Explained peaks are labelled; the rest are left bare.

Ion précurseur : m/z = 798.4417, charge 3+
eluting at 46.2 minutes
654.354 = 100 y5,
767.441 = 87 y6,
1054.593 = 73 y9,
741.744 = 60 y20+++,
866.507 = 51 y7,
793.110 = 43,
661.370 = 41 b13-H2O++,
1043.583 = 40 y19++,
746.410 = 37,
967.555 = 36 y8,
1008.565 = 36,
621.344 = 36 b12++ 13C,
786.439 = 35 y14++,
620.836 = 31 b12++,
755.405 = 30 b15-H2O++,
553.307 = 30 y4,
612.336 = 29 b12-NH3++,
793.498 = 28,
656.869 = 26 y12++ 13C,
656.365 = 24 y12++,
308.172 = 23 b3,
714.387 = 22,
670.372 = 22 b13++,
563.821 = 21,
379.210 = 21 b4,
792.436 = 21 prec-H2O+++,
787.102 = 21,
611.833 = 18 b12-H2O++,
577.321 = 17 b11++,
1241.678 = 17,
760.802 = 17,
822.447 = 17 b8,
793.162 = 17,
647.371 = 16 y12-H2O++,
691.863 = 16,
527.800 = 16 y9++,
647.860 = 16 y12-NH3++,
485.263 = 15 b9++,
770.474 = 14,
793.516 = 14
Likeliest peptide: AVHASLDKFLASVSTVLTSKYR [tentative] or AVHASLDKFIASVSTVLTSKYR [tentative]
The I/L forms fit the peaks equally well.
Neutral mass: 2392.303 Da

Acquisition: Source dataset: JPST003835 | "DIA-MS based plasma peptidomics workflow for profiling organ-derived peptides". Species of origin: Mus musculus. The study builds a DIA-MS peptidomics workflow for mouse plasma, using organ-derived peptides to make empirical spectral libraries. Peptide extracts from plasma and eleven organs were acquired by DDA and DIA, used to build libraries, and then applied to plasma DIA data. The sample: material: liver; extract: endogenous peptide extract. Protease digestion: not performed. The peptides were measured on timsTOF HT.